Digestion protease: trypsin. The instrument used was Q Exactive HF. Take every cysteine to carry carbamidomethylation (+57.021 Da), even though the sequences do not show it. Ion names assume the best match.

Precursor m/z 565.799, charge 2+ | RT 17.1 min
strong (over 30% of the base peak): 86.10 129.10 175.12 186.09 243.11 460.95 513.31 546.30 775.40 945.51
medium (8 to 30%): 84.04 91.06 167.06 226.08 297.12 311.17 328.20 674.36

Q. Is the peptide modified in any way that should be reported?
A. No.

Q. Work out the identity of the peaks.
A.
y(1) +R 175.12
y(6) 546.30
y(7) +Q 674.36
y(8) +T 775.40
y(10) +GL 945.51
b(2) +GQ 186.09
b(3) +G 243.11
b(3)-NH3 226.08
imm. Q-NH3 84.04
imm. L/I 86.10

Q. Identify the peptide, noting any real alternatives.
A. GQGLTQGSVGAR [99%]